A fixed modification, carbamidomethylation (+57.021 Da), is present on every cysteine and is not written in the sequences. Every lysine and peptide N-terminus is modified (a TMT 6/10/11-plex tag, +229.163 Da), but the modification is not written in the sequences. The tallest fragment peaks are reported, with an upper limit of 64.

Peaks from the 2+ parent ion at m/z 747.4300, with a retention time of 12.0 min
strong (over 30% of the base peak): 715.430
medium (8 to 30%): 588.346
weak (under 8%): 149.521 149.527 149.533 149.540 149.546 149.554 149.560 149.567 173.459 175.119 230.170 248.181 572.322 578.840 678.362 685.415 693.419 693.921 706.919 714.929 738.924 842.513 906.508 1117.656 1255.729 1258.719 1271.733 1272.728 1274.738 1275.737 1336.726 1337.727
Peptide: M[Oxidation]KGDTVNVR
Certainty: 0.90
Modifications: oxidation on M1
Molecular formula: C57[13C]8H114N16[15N]2O19S
Calculated mass: 1492.8437 Da
Mass error: +1.1 ppm
Share of listed intensity explained: 64%
Backbone bonds with an ion: 3 of 8
Source protein: Outer dense fiber protein 2 (ODF2, Q5BJF6)
Location: 48-56
Protein's organism: Homo sapiens
Order not shown by the fragments: K2-D4, T5-V8
Interpreted peaks:
ion	m/z
y1+	175.119
y5+	588.346
y8+	1117.656
b4+	906.508
b4-CH4SO+	842.513
parent-CH4SO++	715.430
parent-NH3++	738.924
tag ion	230.170

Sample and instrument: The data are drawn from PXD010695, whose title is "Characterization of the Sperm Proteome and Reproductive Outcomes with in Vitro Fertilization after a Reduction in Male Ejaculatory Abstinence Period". The biological material was derived from Homo sapiens. Sample details: material: sperm from semen; clinical group: normal. The protease here was trypsin. For these measurements the instrument was Orbitrap Fusion and fragmentation was done by HCD.